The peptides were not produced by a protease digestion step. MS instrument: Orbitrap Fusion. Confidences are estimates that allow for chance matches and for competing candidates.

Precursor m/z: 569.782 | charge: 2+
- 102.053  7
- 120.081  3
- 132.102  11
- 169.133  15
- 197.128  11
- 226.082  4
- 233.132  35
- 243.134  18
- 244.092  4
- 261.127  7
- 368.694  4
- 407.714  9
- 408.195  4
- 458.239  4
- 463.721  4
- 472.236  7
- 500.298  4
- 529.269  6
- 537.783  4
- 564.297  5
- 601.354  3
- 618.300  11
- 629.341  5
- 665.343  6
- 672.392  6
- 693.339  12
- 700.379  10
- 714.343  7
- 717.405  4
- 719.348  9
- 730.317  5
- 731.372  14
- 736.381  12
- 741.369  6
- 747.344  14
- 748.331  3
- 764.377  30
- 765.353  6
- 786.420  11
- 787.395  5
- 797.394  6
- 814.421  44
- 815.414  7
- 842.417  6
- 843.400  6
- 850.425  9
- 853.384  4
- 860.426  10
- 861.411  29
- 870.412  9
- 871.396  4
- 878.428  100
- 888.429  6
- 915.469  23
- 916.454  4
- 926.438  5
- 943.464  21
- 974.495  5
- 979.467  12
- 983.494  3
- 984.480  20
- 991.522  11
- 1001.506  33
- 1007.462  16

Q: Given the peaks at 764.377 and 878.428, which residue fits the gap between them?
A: The peaks are 114.051 apart, matching asparagine (N) with residue mass 114.043.

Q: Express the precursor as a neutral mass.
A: It comes to 1137.549 Da, via (m/z − 1.00728) × 2.

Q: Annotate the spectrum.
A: 120.081 imm(F) | 132.102 y1 | 197.128 b2-CH4SO | 226.082 int NE-H2O | 233.132 a2 | 243.134 y2-H2O | 244.092 int NE | 261.127 b2 | 408.195 b3 | 500.298 b4-CH4SO | 537.783 prec-CH4SO(2+) | 564.297 b4 | 629.341 b5-CH4SO | 665.343 a5 | 693.339 b5 | 700.379 b6-CH4SO | 714.343 y6-NH3 | 731.372 y6 | 736.381 a6 | 747.344 b6-NH3 | 764.377 b6 | 814.421 b7-CH4SO | 850.425 a7 | 860.426 y7-H2O | 861.411 y7-NH3 | 878.428 b7 | 943.464 b8-CH4SO | 974.495 y8-NH3 | 979.467 a8 | 991.522 y8 | 1007.462 b8

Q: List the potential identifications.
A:
1. M[+15.9949]LFREANEL (confidence 99%)

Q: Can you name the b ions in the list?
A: b2, b3, b4, b5, b6, b7 and b8.